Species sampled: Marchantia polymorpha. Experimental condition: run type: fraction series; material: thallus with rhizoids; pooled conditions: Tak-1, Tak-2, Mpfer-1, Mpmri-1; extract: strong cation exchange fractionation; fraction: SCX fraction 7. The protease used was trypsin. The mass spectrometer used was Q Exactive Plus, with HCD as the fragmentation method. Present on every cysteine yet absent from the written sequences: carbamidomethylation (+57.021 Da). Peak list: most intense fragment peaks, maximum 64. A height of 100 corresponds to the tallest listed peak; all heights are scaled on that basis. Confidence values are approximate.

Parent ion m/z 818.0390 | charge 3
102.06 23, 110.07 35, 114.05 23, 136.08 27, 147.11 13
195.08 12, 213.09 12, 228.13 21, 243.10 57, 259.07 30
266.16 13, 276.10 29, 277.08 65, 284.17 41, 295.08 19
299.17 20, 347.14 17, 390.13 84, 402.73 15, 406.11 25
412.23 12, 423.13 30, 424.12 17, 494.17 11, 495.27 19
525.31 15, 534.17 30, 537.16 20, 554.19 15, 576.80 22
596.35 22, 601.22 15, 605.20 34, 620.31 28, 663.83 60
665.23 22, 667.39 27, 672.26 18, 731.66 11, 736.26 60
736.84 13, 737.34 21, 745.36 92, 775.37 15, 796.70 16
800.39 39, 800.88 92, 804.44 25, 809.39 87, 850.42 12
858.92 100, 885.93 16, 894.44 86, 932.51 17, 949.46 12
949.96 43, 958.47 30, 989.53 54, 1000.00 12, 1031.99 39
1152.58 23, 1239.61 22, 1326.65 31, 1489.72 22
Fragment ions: 147.11: y1, 284.17: y2, 412.23: y3, 525.31: y4, 596.35: y5, 667.39: y6, 804.44: y7, 402.73: y7 2+, 932.51: y9, 989.53: y10, 495.27: y10 2+, 1152.58: y11, 576.80: y11 2+, 1239.61: y12, 620.31: y12 2+, 1326.65: y13, 663.83: y13 2+, 1489.72: y14, 745.36: y14 2+, 809.39: y15 2+, 858.92: y16 2+, 894.44: y17 2+, 958.47: y18 2+, 1031.99: y19 2+, 737.34: y20 3+, 114.05: b1, 243.10: b2, 390.13: b3, 537.16: b4, 665.23: b5, 736.26: b6, 266.16: y2-H2O, 736.84: y14-NH3 2+, 800.39: y15-H2O 2+, 800.88: y15-NH3 2+, 885.93: y17-NH3 2+, 949.46: y18-H2O 2+, 949.96: y18-NH3 2+, 1000.00: y19-CH4SO 2+, 601.22: b5-CH4SO, 796.70: p-CH4SO 3+, 228.13: internal-VQ, 259.07: internal-EM[+15.9949]-H2O, 276.10: internal-M[+15.9949]Q, 277.08: internal-EM[+15.9949], 295.08: internal-M[+15.9949]M[+15.9949], 299.17: internal-QAV, 347.14: internal-M[+15.9949]QA, 406.11: internal-EM[+15.9949]M[+15.9949]-H2O, 423.13: internal-M[+15.9949]M[+15.9949]Q, 424.12: internal-EM[+15.9949]M[+15.9949], 494.17: internal-M[+15.9949]M[+15.9949]QA, 102.06: immonium E, 110.07: immonium H, 136.08: immonium Y
Rank 1: [+42.0106]-AEM[+15.9949]M[+15.9949]QAVQYSSYGGAHAALQHK (99%)
Elemental formula: C104H158N30O35S2; Theoretical neutral mass: 2451.0947 Da; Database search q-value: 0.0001; Organism: Marchantia polymorpha; Measured neutral mass: 2451.095 Da